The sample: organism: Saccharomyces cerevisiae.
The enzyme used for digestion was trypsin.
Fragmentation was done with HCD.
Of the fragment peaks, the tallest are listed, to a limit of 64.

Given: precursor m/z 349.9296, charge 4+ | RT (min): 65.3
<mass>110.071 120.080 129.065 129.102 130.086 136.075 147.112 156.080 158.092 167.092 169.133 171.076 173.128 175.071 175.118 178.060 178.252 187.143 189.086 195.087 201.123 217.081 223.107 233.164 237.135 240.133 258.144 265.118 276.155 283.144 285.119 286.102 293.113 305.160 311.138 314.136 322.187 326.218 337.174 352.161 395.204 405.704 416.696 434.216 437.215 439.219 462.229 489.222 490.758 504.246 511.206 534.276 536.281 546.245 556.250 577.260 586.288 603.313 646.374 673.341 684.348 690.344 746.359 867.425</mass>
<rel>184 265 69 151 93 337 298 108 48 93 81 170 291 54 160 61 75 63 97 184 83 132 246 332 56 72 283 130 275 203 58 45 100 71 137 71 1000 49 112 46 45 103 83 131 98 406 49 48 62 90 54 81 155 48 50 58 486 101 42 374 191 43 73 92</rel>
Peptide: LTDSLGHHVDFR
ID confidence: confident
Modifications: none
Elemental formula: C61H93N19O19
Precursor mass error: -0.2 ppm
Matched intensity: 37%
Backbone bonds with an ion: 9 of 11
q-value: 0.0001
Peak identities:
ion	m/z
y2+	322.187
y5+	673.341
SLG internal	258.144
immonium F	120.080
immonium H	110.071
y1+	175.118
y4+	536.281
y7++	434.216
y5++	337.174
y6++	405.704
y3+	437.215
y7+	867.425
y9++	534.276
SLG-H2O internal	240.133
y2-NH3+	305.160
a2+	187.143
y8++	490.758
y1-NH3+	158.092
HHVD internal	489.222
HVD internal	352.161
SLGH internal	395.204